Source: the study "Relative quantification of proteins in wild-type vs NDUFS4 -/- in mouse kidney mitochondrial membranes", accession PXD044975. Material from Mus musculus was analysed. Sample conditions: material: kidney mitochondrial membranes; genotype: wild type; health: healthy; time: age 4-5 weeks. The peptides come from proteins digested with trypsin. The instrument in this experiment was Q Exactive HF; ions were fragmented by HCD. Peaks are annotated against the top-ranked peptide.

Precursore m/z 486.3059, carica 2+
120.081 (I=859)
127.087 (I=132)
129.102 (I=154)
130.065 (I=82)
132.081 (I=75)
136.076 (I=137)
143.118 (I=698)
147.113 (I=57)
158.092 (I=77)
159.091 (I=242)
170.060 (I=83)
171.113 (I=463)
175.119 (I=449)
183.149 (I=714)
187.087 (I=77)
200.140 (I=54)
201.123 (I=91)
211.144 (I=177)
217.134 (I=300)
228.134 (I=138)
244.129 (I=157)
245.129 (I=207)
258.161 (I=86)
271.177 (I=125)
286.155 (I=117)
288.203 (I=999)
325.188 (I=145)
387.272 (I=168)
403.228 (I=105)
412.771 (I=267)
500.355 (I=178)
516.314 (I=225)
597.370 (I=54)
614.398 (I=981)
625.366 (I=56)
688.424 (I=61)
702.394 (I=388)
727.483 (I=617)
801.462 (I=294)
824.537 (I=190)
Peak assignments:
- y1 +R, 175.119
- y2 +L, 288.203
- y3 +V, 387.272
- y4 +I, 500.355
- y5 +N, 614.398
- y6 +I, 727.483
- y7 +P, 824.537
- y7++, 412.771
- b2 +FP, 245.129
- y1-NH3, 158.092
- y2-NH3, 271.177
- y5-NH3, 597.370
- a2, 217.134
- internal PI-CO, 183.149
- internal IN-CO, 200.140
- internal PI, 211.144
- internal IN, 228.134
- internal PIN, 325.188
- immonium F, 120.081
Matches:
1) FPINIVLR (prob. 0.99)
Mods: none
Theoretical neutral mass: 970.5964 Da
Precursor mass error: +0.9 ppm
Cleavages seen: 7 of 7
Protein: N-fatty-acyl-amino acid synthase/hydrolase PM20D1 (Pm20d1, Q8C165)
Species: Mus musculus
Observed mass: 970.597 Da
Peptide ends: one end was not made by the enzyme